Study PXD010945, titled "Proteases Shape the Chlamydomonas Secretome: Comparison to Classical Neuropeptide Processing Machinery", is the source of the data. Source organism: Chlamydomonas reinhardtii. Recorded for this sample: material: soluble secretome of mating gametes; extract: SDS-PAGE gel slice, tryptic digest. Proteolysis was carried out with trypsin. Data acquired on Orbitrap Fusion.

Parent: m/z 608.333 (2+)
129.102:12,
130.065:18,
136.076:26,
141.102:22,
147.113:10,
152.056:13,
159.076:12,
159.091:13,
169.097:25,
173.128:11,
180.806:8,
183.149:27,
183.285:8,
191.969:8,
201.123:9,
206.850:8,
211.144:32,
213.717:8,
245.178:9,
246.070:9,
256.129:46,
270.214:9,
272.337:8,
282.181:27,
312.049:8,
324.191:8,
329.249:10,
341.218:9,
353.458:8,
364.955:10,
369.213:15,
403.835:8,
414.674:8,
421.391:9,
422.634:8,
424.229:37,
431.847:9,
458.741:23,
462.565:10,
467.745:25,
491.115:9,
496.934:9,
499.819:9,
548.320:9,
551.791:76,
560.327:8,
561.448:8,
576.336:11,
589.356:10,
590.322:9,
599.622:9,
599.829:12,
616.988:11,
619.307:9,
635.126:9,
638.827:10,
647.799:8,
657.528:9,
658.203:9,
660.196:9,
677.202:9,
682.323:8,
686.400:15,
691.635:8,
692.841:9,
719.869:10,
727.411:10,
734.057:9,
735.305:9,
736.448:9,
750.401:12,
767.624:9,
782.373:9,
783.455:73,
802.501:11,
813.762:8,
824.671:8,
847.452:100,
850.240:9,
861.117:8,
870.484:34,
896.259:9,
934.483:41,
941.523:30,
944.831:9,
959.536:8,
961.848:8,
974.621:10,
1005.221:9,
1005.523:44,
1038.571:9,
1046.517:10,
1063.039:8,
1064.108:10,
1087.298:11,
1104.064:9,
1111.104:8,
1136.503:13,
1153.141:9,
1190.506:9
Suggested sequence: LPASPMAIM[+15.9949]LR
Probability correct: 0.90
Could also be: LPASPM[+15.9949]AIMLR (prob. 0.10)
Modified residues: oxidation on M9
Chemical formula: C53H94N14O14S2
Theoretical neutral mass: 1214.6515 Da
Backbone bonds with an ion: 6 of 10
Stretches of unproven order: M6-A7, I8-R11
Identified fragments (top candidate):
847.45	y7
551.79	y10++
783.46	y7-CH4SO
256.13	PAS internal
1005.52	y9
934.48	y8
424.23	y7++
870.48	y8-CH4SO
211.14	b2
941.52	y9-CH4SO
183.15	a2
282.18	b3
467.75	y8++
458.74	y8-H2O++
369.21	b4
686.40	y6-CH4SO
750.40	y6
576.34	precursor-CH4SO++
1038.57	y10-CH4SO
341.22	a4
548.32	y4